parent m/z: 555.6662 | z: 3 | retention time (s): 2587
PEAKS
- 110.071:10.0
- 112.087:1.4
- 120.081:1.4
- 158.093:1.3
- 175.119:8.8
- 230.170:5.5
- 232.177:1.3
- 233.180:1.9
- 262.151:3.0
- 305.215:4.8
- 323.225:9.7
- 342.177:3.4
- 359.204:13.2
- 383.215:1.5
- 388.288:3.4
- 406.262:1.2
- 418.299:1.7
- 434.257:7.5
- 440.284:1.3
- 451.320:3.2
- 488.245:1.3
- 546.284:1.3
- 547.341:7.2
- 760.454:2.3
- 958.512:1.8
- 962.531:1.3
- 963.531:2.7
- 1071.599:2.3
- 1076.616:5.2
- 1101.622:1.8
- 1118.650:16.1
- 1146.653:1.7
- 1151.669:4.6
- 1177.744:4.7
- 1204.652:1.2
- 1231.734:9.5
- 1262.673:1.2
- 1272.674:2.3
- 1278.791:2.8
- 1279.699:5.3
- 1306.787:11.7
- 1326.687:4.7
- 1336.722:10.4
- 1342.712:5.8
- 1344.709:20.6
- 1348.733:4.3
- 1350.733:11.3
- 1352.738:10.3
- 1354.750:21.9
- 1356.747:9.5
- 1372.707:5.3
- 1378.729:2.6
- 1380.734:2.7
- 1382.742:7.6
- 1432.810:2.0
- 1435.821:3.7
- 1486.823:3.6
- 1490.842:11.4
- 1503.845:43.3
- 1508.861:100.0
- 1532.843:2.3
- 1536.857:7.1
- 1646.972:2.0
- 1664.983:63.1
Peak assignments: y1 +R = 175.119, y2 +S = 262.151, y3 +P = 359.204, y4 +E = 488.245, y7 +PTK(tmtpro) = 1118.650, y8 +L = 1231.734, b1 +(tmtpro)-E = 434.257, b2 +L = 547.341, b5 +PTK(tmtpro) = 1177.744, b6 +E = 1306.787, y1-NH3 = 158.093, y3-NH3 = 342.177, y7-NH3 = 1101.622, a1 = 406.262, a6 = 1278.791, precursor = 1664.983, immonium R-NH3 = 112.087, whole tag = 305.215
Shortlist:
1) (tmtpro)-ELPTK(tmtpro)EPSR	99%
PTMs: a TMTpro tag on the N-terminus and a TMTpro tag on K5; Theoretical neutral mass: 1663.9754 Da; Precursor error: +0.8 ppm; Matched intensity: 31%; Cleavages seen: 6 of 8; Neutral mass: 1663.977 Da; Order not fixed by the main ion series: P3-K5

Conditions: Sampled organism(s): Rattus norvegicus. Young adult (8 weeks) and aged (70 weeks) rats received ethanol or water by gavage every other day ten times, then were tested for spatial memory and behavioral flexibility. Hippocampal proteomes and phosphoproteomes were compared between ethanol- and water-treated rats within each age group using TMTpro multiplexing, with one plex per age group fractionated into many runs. Digestion of the proteins employed trypsin. Measured on Q Exactive HF.